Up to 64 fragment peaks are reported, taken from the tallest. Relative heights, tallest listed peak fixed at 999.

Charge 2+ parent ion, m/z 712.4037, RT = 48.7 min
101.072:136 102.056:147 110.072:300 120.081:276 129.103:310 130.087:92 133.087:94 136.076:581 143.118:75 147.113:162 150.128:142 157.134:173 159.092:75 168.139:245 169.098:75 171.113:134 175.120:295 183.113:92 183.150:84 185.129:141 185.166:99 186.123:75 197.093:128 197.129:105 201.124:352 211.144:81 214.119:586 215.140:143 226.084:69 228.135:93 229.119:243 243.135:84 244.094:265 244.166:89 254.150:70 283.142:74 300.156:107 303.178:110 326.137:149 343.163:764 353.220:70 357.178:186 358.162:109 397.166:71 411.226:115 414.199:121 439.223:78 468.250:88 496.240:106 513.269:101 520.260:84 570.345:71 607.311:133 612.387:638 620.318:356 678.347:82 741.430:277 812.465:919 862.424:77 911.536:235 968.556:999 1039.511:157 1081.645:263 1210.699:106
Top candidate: VNELGVAEPLVQR (50%) / VNELGVAEPIVQR (50%)
Annotated peaks (best match): {"968.556": "y9", "812.465": "y7", "343.163": "b3", "612.387": "y5", "214.119": "b2", "175.120": "y1", "741.430": "y6", "244.094": "int NE", "1081.645": "y10", "911.536": "y8", "357.178": "int NEL", "326.137": "b3-NH3", "102.056": "imm. E", "215.140": "int EL-CO", "101.072": "imm. Q", "171.113": "int LG", "197.093": "b2-NH3", "414.199": "int NELG", "411.226": "int AEPL", "303.178": "y2", "300.156": "int ELG", "496.240": "b5-NH3", "513.269": "b5", "228.135": "int VQ", "243.135": "int EL", "183.150": "int PL-CO", "211.144": "int PL", "439.223": "b4-NH3", "186.123": "a2", "143.118": "int LG-CO", "226.084": "int NE-H2O"}

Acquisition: The sample was digested using trypsin. Instrument = Q Exactive; fragmentation = HCD.